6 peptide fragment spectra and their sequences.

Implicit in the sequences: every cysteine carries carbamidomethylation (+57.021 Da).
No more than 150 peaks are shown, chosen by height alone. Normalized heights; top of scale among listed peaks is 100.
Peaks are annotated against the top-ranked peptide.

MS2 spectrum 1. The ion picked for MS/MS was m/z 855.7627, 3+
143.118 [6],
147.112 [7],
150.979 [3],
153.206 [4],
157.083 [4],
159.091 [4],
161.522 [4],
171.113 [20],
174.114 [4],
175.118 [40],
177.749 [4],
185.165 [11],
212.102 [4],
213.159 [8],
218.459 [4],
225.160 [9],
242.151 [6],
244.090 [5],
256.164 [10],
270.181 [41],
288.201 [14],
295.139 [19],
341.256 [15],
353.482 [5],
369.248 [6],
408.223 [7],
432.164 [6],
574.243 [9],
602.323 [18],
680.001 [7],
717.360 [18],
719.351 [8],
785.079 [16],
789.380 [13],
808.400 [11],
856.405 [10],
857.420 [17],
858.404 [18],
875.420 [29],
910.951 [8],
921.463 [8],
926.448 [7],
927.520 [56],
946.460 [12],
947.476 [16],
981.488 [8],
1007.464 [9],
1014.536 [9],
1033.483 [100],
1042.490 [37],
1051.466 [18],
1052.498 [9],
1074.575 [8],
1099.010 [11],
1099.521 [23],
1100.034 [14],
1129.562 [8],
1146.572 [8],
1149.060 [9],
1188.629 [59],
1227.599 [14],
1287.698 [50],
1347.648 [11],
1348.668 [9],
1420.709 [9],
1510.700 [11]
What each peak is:
m/z 1033.483: y10
m/z 270.181: b3
m/z 175.118: y1
m/z 875.420: y8
m/z 1099.521: y20(2+) iso1
m/z 171.113: b2
m/z 602.323: y5
m/z 341.256: a4
m/z 946.460: y9
m/z 1510.700: y14
m/z 185.165: VI-CO internal
m/z 1099.010: y20(2+)
m/z 1347.648: y13
m/z 256.164: GVV internal
m/z 1146.572: y11
m/z 213.159: VI internal
m/z 143.118: a2
m/z 369.248: b4
m/z 244.090: DQ internal
Proposed peptide: IGVVIAAYMHYSNISASADQALDR 99%

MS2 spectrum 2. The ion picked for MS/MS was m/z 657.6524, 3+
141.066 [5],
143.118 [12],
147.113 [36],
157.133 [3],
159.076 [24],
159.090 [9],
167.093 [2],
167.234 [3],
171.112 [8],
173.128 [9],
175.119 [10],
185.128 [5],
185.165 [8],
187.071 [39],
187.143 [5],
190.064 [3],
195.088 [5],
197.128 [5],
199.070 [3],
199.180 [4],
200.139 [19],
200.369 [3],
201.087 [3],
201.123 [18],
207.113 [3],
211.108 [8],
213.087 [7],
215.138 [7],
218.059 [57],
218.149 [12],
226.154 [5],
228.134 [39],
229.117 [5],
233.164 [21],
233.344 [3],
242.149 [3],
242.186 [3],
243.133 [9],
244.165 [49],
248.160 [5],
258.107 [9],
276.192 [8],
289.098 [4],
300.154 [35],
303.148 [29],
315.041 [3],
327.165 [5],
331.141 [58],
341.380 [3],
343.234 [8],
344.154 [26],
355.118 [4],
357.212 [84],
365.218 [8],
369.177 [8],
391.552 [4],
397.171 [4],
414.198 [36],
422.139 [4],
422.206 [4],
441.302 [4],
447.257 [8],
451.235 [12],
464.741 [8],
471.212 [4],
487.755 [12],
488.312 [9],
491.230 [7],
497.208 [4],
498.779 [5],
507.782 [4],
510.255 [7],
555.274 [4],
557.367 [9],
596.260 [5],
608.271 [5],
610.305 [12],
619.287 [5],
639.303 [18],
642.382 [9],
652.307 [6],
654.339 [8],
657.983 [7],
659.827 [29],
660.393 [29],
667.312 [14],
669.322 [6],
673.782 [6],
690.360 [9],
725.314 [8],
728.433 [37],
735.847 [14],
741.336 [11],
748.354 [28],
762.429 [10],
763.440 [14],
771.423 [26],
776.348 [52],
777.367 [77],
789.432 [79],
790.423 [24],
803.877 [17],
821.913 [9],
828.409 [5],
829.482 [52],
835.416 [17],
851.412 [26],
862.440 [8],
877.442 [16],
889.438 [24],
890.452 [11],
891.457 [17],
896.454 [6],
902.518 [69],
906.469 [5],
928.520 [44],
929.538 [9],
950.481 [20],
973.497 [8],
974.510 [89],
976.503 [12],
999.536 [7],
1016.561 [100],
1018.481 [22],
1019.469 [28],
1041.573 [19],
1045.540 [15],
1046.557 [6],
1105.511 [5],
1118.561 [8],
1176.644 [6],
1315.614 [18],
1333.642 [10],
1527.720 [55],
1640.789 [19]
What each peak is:
m/z 974.510: y8
m/z 331.141: b3
m/z 218.059: b2
m/z 1527.720: y13
m/z 147.113: y1
m/z 303.148: a3
m/z 1640.789: y14
m/z 200.139: y2-H2O
m/z 201.123: y2-NH3
m/z 1315.614: y11-H2O
m/z 803.877: b14(2+)
m/z 877.442: y7
m/z 1045.540: y9
m/z 667.312: y11(2+)
m/z 735.847: y12(2+)
m/z 487.755: y8(2+)
m/z 218.149: y2
m/z 762.429: y6
m/z 1333.642: y11
m/z 365.218: y3
m/z 673.782: b12(2+)
m/z 596.260: b11-H2O(2+)
m/z 355.118: GHC internal
m/z 190.064: a2
Proposed peptide: CGILGHCQAPDHFLFAK 99%

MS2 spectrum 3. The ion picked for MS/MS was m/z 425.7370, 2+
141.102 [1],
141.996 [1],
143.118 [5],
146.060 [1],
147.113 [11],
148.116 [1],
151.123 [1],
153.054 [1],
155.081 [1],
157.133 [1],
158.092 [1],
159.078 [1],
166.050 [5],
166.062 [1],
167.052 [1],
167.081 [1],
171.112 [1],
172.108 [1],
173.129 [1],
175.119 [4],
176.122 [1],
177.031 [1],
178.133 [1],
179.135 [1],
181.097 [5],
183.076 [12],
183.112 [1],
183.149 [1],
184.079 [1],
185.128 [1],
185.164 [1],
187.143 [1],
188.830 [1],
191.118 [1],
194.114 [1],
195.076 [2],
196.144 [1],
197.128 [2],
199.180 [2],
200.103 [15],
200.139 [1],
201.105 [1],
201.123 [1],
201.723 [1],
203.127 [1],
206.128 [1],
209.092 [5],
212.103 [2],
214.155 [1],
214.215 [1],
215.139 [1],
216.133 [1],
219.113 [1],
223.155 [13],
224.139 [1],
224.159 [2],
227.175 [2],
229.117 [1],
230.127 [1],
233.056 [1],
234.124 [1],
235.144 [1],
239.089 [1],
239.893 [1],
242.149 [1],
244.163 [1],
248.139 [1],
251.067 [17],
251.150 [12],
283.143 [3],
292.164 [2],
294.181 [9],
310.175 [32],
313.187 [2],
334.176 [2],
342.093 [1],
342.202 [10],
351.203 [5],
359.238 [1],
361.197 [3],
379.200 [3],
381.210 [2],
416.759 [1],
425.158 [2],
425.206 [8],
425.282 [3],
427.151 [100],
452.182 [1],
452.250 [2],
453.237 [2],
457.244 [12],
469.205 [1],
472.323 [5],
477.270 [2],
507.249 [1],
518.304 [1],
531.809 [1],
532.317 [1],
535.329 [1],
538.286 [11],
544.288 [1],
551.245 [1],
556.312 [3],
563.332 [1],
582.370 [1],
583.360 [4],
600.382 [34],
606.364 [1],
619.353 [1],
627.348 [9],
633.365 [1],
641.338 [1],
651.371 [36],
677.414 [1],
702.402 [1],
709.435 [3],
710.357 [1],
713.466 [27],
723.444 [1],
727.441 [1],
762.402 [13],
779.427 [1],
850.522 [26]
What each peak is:
m/z 651.371: y5
m/z 310.175: y2
m/z 200.103: b2
m/z 762.402: y6-NH3
m/z 183.076: b2-NH3
m/z 147.113: y1
m/z 538.286: y4
m/z 342.202: LLD internal
m/z 292.164: y2-H2O
m/z 313.187: b3
m/z 381.210: y6-H2O(2+)
m/z 201.105: b2 iso1
m/z 172.108: a2
m/z 779.427: y6
m/z 184.079: b2-NH3 iso1
m/z 148.116: y1 iso1
m/z 633.365: y5-H2O
Proposed peptide: AQLLDYK 95%

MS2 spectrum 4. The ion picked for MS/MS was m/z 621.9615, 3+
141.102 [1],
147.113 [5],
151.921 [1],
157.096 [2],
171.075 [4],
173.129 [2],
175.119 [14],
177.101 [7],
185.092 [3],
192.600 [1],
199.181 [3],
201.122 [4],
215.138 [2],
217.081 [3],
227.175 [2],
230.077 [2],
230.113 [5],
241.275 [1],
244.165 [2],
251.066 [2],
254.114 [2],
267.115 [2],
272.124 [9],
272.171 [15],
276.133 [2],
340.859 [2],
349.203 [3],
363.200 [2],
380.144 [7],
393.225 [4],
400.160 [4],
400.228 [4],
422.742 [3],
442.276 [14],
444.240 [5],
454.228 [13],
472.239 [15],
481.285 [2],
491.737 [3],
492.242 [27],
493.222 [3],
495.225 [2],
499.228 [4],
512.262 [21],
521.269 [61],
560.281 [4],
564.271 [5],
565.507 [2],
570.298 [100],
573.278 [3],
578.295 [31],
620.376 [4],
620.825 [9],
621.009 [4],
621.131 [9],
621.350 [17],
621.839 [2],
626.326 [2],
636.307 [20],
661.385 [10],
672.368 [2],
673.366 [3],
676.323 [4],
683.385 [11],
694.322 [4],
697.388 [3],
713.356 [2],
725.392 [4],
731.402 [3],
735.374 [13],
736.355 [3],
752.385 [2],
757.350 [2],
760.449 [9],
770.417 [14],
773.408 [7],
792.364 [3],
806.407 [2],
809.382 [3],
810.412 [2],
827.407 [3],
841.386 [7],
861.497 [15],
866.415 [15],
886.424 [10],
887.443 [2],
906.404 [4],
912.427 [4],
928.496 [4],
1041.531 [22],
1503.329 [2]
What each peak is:
m/z 866.415: y16-H2O(2+)
m/z 442.276: y4
m/z 175.119: y1
m/z 773.408: y7
m/z 444.240: y8(2+)
m/z 676.323: y12(2+)
m/z 809.382: y15-NH3(2+)
m/z 887.443: y8
m/z 672.368: y6
m/z 495.225: b5-H2O
m/z 230.077: b2
Proposed peptide: NDPSVSVDYNTTEPAVR 90%

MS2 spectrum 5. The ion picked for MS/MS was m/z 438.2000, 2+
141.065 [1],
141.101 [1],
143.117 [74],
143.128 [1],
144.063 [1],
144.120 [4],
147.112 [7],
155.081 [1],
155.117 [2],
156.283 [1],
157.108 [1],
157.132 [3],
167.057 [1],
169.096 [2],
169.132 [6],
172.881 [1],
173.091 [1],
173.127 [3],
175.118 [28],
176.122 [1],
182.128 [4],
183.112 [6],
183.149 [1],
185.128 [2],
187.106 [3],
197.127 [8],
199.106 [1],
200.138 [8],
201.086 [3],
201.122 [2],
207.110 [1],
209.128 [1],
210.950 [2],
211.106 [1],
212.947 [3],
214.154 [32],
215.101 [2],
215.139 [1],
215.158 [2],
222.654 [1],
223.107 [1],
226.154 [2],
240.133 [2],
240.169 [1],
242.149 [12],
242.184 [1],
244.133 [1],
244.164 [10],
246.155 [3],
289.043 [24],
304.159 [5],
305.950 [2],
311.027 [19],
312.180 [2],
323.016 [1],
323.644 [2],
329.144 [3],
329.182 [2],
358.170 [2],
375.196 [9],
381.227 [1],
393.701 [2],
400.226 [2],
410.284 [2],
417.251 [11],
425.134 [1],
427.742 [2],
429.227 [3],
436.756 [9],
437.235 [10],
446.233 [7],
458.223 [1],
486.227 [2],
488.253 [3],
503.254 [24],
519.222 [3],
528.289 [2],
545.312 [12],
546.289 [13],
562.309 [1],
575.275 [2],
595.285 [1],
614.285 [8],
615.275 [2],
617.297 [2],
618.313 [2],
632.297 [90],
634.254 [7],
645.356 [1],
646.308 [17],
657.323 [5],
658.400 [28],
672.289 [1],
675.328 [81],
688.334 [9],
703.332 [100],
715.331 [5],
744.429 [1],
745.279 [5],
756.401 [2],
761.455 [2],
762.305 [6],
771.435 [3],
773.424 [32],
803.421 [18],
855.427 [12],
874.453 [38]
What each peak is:
m/z 214.154: a2
m/z 242.149: b2
m/z 244.164: y2
m/z 634.254: y5
m/z 147.112: y1
m/z 762.305: y6
m/z 745.279: y6-NH3
m/z 519.222: y4
m/z 215.158: a2 iso1
m/z 329.182: a3
m/z 226.154: y2-H2O
Proposed peptide: IQDDCPK 90%

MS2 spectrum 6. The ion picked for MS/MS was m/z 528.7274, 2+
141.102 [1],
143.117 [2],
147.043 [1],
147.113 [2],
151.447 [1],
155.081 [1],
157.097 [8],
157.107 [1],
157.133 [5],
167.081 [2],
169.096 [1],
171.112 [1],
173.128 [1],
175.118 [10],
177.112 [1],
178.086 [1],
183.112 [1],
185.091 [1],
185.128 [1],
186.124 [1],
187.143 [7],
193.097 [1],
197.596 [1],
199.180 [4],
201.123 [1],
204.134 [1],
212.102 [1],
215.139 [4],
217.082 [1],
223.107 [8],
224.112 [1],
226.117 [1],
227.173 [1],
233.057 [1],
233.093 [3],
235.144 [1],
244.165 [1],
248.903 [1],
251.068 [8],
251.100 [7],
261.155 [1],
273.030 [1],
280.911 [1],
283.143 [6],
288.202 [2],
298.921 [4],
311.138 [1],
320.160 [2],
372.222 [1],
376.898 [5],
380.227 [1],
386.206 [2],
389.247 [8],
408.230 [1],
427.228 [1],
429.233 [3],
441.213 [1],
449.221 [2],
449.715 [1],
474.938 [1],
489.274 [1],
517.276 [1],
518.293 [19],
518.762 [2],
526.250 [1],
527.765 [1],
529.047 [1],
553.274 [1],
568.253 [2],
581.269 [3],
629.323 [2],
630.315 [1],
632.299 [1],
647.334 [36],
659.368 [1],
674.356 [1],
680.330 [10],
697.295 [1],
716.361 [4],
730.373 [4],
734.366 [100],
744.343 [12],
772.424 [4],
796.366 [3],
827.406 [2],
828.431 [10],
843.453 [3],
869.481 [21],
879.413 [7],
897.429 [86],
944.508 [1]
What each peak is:
m/z 796.366: y6
m/z 233.093: a2
m/z 147.113: y1
m/z 568.253: y4
m/z 697.295: y5
m/z 261.155: y2
Proposed peptide: EMVECFNK 90%

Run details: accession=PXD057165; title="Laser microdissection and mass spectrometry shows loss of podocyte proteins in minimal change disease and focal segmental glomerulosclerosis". Organism of origin: Homo sapiens. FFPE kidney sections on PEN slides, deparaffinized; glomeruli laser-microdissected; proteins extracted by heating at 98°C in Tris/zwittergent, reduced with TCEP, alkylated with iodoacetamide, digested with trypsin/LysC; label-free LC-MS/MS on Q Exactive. Sample conditions: material: kidney glomeruli (laser-microdissected, FFPE biopsy); clinical group: control (time zero kidney transplant). Digestion enzyme: trypsin. Instrument | Q Exactive.